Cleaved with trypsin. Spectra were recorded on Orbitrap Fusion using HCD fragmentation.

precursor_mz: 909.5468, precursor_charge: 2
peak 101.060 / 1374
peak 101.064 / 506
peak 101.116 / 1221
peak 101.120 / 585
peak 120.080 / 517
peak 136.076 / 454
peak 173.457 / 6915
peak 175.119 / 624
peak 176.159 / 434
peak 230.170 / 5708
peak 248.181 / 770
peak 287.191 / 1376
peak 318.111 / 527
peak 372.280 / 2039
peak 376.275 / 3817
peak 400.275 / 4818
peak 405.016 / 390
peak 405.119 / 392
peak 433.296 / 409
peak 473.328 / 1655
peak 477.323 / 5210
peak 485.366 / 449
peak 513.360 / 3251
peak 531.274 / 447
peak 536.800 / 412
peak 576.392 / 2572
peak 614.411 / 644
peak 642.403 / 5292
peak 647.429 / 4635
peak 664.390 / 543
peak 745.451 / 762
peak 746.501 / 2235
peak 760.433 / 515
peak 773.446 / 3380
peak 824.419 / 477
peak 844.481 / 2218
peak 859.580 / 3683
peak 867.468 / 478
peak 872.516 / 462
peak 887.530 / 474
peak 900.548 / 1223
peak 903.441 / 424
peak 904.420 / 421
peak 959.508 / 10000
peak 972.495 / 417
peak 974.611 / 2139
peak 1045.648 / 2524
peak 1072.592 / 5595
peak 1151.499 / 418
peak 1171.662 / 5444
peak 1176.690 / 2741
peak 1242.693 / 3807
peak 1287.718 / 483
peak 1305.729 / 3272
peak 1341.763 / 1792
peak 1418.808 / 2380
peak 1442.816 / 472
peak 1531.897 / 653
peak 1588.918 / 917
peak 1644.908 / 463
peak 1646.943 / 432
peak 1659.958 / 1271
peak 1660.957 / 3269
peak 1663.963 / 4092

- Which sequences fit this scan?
  [TMT6plex]-GIIEMADLVAVTK[TMT6plex]
Probability: 0.99

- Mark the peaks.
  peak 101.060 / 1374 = unknown
peak 101.064 / 506 = unknown
peak 101.116 / 1221 = unknown
peak 101.120 / 585 = unknown
peak 120.080 / 517 = unknown
peak 136.076 / 454 = unknown
peak 173.457 / 6915 = unknown
peak 175.119 / 624 = unknown
peak 176.159 / 434 = unknown
peak 230.170 / 5708 = intact tag
peak 248.181 / 770 = unknown
peak 287.191 / 1376 = b1
peak 318.111 / 527 = MAD internal
peak 372.280 / 2039 = a2
peak 376.275 / 3817 = y1
peak 400.275 / 4818 = b2
peak 405.016 / 390 = unknown
peak 405.119 / 392 = unknown
peak 433.296 / 409 = unknown
peak 473.328 / 1655 = unknown
peak 477.323 / 5210 = y2
peak 485.366 / 449 = a3
peak 513.360 / 3251 = b3
peak 531.274 / 447 = unknown
peak 536.800 / 412 = unknown
peak 576.392 / 2572 = y3
peak 614.411 / 644 = a4
peak 642.403 / 5292 = b4
peak 647.429 / 4635 = y4
peak 664.390 / 543 = unknown
peak 745.451 / 762 = a5
peak 746.501 / 2235 = y5
peak 760.433 / 515 = unknown
peak 773.446 / 3380 = b5
peak 824.419 / 477 = unknown
peak 844.481 / 2218 = b6
peak 859.580 / 3683 = y6
peak 867.468 / 478 = unknown
peak 872.516 / 462 = unknown
peak 887.530 / 474 = unknown
peak 900.548 / 1223 = parent-18^2
peak 903.441 / 424 = unknown
peak 904.420 / 421 = unknown
peak 959.508 / 10000 = b7
peak 972.495 / 417 = unknown
peak 974.611 / 2139 = y7
peak 1045.648 / 2524 = y8
peak 1072.592 / 5595 = b8
peak 1151.499 / 418 = unknown
peak 1171.662 / 5444 = b9
peak 1176.690 / 2741 = y9
peak 1242.693 / 3807 = b10
peak 1287.718 / 483 = y10-18
peak 1305.729 / 3272 = y10
peak 1341.763 / 1792 = b11
peak 1418.808 / 2380 = y11
peak 1442.816 / 472 = b12
peak 1531.897 / 653 = y12
peak 1588.918 / 917 = unknown
peak 1644.908 / 463 = unknown
peak 1646.943 / 432 = unknown
peak 1659.958 / 1271 = unknown
peak 1660.957 / 3269 = unknown
peak 1663.963 / 4092 = unknown

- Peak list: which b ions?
  b1, b2, b3, b4, b5, b6, b7, b8, b9, b10, b11 and b12.

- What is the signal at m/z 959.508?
  The m/z 959.508 peak is b7, meaning the first 7 residues (GIIEMAD), charge 1+.